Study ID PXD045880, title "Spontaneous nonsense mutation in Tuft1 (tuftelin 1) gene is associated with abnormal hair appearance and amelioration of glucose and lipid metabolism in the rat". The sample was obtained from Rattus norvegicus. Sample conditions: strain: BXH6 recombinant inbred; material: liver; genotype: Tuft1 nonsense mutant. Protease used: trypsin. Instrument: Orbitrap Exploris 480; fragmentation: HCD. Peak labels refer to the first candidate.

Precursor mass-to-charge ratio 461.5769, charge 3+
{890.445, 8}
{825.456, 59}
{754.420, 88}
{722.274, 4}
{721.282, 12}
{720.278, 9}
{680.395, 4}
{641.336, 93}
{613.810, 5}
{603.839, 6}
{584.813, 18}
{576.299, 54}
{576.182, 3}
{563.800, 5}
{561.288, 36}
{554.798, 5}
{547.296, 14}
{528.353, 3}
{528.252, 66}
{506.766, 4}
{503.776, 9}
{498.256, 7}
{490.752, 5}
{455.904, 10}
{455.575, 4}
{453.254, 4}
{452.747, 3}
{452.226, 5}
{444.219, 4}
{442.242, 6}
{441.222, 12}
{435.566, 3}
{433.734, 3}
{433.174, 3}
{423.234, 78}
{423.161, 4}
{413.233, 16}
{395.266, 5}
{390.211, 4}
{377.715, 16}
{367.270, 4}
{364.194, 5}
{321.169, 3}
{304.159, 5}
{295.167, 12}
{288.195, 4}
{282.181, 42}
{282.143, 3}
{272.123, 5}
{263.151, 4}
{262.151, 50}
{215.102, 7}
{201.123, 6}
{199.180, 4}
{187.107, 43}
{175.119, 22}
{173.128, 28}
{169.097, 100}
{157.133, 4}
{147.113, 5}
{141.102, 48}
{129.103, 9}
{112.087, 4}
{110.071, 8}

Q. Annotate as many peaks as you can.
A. Imm-R-NH3 (112.087), y_1 (175.119), a_2 (187.107), b_2 (215.102), y_2 (262.151), b_3 (272.123), y_6++ (364.194), y_10+++ (390.211), y_11+++ (423.234), y_7-NH3++ (433.734), y_7++ (442.242), precursor-H2O+++ (455.575), precursor-NH3+++ (455.904), y_8-NH3++ (498.256), b_9++ (503.776), y_8++ (506.766), y_9-H2O++ (547.296), b_10++ (561.288), y_10-NH3++ (576.299), y_10++ (584.813)

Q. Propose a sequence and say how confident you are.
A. DVGVERPRPDSR
Conf.: almost certain, 99%